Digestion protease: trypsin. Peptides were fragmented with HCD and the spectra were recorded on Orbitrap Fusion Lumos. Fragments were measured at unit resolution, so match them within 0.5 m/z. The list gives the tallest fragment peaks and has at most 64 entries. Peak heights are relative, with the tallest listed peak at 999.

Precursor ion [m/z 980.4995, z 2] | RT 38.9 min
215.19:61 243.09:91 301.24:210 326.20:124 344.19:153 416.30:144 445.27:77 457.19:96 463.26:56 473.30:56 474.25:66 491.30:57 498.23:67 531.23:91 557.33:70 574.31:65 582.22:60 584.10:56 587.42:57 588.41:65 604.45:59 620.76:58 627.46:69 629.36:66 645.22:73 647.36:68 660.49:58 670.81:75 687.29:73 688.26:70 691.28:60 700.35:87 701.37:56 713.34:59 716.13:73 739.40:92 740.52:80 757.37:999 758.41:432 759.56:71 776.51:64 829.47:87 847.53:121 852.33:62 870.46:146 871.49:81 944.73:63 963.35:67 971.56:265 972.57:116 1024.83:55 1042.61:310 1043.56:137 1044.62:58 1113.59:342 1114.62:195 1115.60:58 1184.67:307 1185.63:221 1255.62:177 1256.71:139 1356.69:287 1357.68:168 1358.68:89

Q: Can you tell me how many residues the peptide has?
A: The peptide has 19 residues.

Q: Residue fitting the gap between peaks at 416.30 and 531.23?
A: Peak-to-peak difference 114.93; matches aspartate (D), residue mass 115.03.

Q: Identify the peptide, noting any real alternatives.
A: LETFLTAAAATIPEDDGPK (99%)

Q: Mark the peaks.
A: 215.19 is a2; 243.09 is b2; 301.24 is y3; 326.20 is b3-H2O; 344.19 is b3; 416.30 is y4; 463.26 is a4; 473.30 is b4-H2O; 474.25 is b4-NH3; 491.30 is b4; 531.23 is y5; 557.33 is y11^2+; 604.45 is b5; 687.29 is b6-H2O; 739.40 is y7-H2O; 757.37 is y7; 758.41 is y7 M+1; 776.51 is b7; 829.47 is b8-H2O; 847.53 is b8; 870.46 is y8; 871.49 is y8 M+1; 1042.61 is y10; 1043.56 is y10 M+1; 1113.59 is y11; 1114.62 is y11 M+1; 1184.67 is y12; 1185.63 is y12 M+1; 1255.62 is y13; 1256.71 is y13 M+1; 1356.69 is y14; 1357.68 is y14 M+1

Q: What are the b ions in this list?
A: b2, b3, b4, b5, b7 and b8.

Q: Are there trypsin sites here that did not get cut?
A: The peptide contains none.

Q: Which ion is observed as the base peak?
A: What appears at m/z 757.37 is y7, namely the last 7 residues (PEDDGPK), charge 1+.